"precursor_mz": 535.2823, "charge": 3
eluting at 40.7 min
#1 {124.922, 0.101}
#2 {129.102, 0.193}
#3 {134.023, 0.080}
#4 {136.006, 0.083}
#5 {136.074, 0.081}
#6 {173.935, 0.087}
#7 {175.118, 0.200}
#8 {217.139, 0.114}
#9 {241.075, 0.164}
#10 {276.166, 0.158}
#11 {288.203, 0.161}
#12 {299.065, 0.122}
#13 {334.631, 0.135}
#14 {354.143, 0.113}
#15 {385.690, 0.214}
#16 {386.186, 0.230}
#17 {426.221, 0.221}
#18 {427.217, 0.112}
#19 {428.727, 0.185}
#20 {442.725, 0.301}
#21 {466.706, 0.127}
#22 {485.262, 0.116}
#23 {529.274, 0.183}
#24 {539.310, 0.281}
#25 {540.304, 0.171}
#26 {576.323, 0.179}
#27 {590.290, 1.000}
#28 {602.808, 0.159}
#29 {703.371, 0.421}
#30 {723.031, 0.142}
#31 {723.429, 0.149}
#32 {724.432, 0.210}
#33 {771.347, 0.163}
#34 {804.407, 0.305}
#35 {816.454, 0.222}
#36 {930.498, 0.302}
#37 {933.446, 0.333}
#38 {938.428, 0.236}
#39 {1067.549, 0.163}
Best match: QTVAHHNLLGQETR
Conf.: very strong
PTMs: none
Molecular formula: C67H110N24O22
Precursor error: +1.5 ppm
Bonds covered: 8 of 13
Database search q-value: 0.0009
Neutral mass: 1602.825 Da
Fragment ions:
#1 {124.922, 0.101} <?>
#2 {129.102, 0.193} <?>
#3 {134.023, 0.080} <?>
#4 {136.006, 0.083} <?>
#5 {136.074, 0.081} <?>
#6 {173.935, 0.087} <?>
#7 {175.118, 0.200} <y1>
#8 {217.139, 0.114} <?>
#9 {241.075, 0.164} <?>
#10 {276.166, 0.158} <y2>
#11 {288.203, 0.161} <?>
#12 {299.065, 0.122} <?>
#13 {334.631, 0.135} <?>
#14 {354.143, 0.113} <?>
#15 {385.690, 0.214} <b7-H2O(2+)>
#16 {386.186, 0.230} <?>
#17 {426.221, 0.221} <?>
#18 {427.217, 0.112} <?>
#19 {428.727, 0.185} <?>
#20 {442.725, 0.301} <b8-NH3(2+)>
#21 {466.706, 0.127} <?>
#22 {485.262, 0.116} <?>
#23 {529.274, 0.183} <precursor-H2O(3+)>
#24 {539.310, 0.281} <?>
#25 {540.304, 0.171} <?>
#26 {576.323, 0.179} <?>
#27 {590.290, 1.000} <y5>
#28 {602.808, 0.159} <y10(2+)>
#29 {703.371, 0.421} <y6>
#30 {723.031, 0.142} <?>
#31 {723.429, 0.149} <?>
#32 {724.432, 0.210} <?>
#33 {771.347, 0.163} <b7-NH3>
#34 {804.407, 0.305} <?>
#35 {816.454, 0.222} <y7>
#36 {930.498, 0.302} <y8>
#37 {933.446, 0.333} <?>
#38 {938.428, 0.236} <?>
#39 {1067.549, 0.163} <y9>

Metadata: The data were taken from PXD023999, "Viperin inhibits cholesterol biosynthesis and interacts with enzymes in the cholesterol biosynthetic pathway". Source species: Homo sapiens. The study asks how the antiviral protein viperin affects cholesterol biosynthesis and which proteins it binds. FLAG-tagged viperin or empty vector was expressed in HEK293T cells, and anti-FLAG immunoprecipitates were analysed by label-free proteomics in triplicate to define the viperin interactome. Recorded for this sample: strain: HEK293T; material: cells; genotype: 3x-FLAG empty vector; treatment: anti-FLAG pull-down; extract: anti-FLAG immunoprecipitation. The proteins were cleaved with trypsin. Fragmentation was carried out by HCD, with Orbitrap Fusion as the instrument.